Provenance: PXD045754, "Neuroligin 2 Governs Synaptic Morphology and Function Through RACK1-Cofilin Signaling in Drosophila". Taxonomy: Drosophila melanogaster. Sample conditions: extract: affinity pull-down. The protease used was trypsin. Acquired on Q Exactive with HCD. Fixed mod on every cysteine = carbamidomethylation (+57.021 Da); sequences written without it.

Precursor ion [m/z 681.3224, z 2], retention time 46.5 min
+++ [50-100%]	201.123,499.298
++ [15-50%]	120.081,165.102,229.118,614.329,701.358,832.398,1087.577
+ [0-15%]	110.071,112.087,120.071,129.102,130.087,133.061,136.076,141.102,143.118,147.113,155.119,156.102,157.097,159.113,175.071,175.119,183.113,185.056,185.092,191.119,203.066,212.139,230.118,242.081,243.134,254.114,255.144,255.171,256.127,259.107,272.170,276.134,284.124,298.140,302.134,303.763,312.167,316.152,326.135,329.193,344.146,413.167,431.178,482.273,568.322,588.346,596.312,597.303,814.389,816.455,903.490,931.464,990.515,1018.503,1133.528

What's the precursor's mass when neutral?
Neutral mass: 1360.630 Da; formula: (m/z − 1.00728) × 2.

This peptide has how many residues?
13 residues.

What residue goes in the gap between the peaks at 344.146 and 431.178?
Here the gap is 87.032, a match for serine (S) with its residue mass of 87.032.

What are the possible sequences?
DIDSVMSN[+0.9840]GLGPR (prob. 0.99)

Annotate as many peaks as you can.
112.087 [Imm-R-NH3], 175.071 [int. DS-CO], 175.119 [y1], 185.056 [int. DS-H2O], 201.123 [a2], 203.066 [int. DS], 229.118 [b2], 255.144 [y2-NH3], 272.170 [y2], 284.124 [int. DSV-H2O], 302.134 [int. DSV], 312.167 [y3-NH3], 316.152 [a3], 326.135 [b3-H2O], 329.193 [y3], 344.146 [b3], 413.167 [b4-H2O], 431.178 [b4], 482.273 [y5-NH3], 499.298 [y5], 597.303 [y6-NH3], 614.329 [y6], 701.358 [y7], 814.389 [y8-H2O], 832.398 [y8], 931.464 [y9], 1018.503 [y10], 1133.528 [y11]